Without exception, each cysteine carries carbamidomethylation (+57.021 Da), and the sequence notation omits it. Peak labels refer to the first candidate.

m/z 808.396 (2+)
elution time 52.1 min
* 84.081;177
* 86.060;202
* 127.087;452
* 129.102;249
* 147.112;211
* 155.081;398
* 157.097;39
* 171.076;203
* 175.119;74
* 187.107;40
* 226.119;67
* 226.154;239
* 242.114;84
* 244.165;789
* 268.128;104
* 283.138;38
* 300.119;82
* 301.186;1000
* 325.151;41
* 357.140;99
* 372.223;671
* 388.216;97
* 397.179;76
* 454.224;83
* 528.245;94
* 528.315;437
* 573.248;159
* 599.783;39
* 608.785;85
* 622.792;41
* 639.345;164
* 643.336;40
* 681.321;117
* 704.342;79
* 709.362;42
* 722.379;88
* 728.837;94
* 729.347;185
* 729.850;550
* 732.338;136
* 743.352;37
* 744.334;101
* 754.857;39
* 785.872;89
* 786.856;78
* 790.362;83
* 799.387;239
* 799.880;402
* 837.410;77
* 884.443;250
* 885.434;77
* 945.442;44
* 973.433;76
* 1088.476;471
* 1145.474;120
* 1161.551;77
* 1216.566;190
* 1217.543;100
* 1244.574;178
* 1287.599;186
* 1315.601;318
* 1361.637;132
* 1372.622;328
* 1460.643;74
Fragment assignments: y1 147.112, y2 244.165, y3 301.186, y4 372.223, y6 528.315, y7 643.336, y10 884.443, b6 528.245, b8 732.338, b11 973.433, b12 1088.476, b13 1145.474, b13++ 573.248, b14 1244.574, b14++ 622.792, b15 1315.601, b16 1372.622, y1-H2O 129.102, y2-H2O 226.154, a8 704.342, a14 1216.566, a15 1287.599, parent-H2O++ 799.387, parent-NH3++ 799.880, PG-CO internal 127.087, PG internal 155.081, GV internal 157.097, GP[Oxidation] internal 171.076, AGP internal 226.119, PGS internal 242.114, PGSD internal 357.140, immonium K-NH3 84.081
Best candidate: GGP[Oxidation]GSRGFPGSDGVAGPK (leaning, 65%) / something unlisted (doubtful, 35%)
Precursor neutral mass: 1614.777 Da

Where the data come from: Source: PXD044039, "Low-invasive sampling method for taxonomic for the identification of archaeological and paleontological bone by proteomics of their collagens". Recorded for this sample: material: bone. Enzyme: trypsin. Spectra from Q Exactive Plus.